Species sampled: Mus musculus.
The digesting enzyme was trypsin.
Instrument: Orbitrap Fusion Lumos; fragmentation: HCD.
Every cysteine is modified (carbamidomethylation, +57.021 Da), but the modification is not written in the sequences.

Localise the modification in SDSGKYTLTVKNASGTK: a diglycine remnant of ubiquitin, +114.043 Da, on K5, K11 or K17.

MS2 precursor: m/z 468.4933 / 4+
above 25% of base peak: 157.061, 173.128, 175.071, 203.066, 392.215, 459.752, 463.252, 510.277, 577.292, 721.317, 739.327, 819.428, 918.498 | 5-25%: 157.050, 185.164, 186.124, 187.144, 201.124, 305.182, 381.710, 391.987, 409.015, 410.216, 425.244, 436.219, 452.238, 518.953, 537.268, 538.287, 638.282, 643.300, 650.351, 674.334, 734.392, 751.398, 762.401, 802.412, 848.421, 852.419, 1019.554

Checked against b7 at 739.327, y7 at 819.428 and y8 at 918.498: K11 fits, no fit for K5. Ion evidence (y3 at 305.182, y4 at 392.215 and y5 at 463.252) fits K11, not K17. The residue carrying it is K11: SDSGKYTLTVK(gg)NASGTK.

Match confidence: secure, 99%
Annotated peaks: 305.182 y3, 392.215 y4, 463.252 y5, 577.292 y6, 819.428 y7, 410.216 y7++, 918.498 y8, 459.752 y8++, 1019.554 y9, 510.277 y9++, 203.066 b2, 638.282 b6, 739.327 b7, 852.419 b8, 802.412 y7-NH3, 721.317 b7-H2O, 175.071 a2, 173.128 TV-CO internal, 186.124 GK internal, 201.124 TV internal, 436.219 SGKY internal